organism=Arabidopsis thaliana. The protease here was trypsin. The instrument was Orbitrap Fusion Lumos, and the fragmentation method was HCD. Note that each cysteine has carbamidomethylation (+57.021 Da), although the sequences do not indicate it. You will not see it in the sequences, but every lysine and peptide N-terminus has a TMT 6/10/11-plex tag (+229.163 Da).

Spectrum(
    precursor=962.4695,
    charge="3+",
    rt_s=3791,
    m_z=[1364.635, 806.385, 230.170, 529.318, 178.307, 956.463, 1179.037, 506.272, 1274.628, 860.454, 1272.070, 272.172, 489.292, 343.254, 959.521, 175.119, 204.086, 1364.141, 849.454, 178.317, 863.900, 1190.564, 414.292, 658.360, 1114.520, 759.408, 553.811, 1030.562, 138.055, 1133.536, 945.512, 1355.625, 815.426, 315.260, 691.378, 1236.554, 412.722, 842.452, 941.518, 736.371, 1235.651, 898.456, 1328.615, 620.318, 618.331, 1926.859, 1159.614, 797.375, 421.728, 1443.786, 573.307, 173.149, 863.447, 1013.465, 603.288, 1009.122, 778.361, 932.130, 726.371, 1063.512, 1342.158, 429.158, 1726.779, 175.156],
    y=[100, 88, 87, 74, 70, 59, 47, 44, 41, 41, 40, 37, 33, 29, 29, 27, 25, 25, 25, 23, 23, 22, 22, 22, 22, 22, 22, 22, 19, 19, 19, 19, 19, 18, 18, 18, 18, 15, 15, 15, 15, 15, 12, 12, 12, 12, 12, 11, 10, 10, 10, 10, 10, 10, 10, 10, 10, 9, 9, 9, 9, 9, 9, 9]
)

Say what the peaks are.
175.12 is y1, 506.27 is y4, 620.32 is y5, 489.29 is y6++, 553.81 is y7++, 1235.65 is y8, 618.33 is y8++, 726.37 is y10++, 806.39 is y11++, 1726.78 is y12, 863.90 is y12++, 1926.86 is y14, 1013.47 is y15++, 1114.52 is y17++, 1179.04 is y18++, 1236.55 is y19++, 1272.07 is y20++, 343.25 is b1, 414.29 is b2, 529.32 is b3, 658.36 is b4, 759.41 is b5, 860.45 is b6, 959.52 is b7, 1030.56 is b8, 1159.61 is b9, 1274.63 is b10, 1133.54 is b16++, 1190.56 is b17++, 603.29 is y5-NH3, 797.38 is y11-H2O++, 842.45 is b6-H2O, 941.52 is b7-H2O, 315.26 is a1, 956.46 is parent-H2O+++, 230.17 is tag ion

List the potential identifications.
LADETTVAEDCSEEEKNPSFR (0.99)

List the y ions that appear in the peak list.
y1, y4, y5, y6, y7, y8, y10, y11, y12, y14, y15, y17, y18, y19 and y20.

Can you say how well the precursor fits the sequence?
Theoretical m/z = 962.4674, thus error = +2.2 ppm.

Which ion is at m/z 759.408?
That peak, m/z 759.408, is b5: the first 5 residues (LADET), charge 1+.

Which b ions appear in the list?
b1, b2, b3, b4, b5, b6, b7, b8, b9, b10, b16 and b17.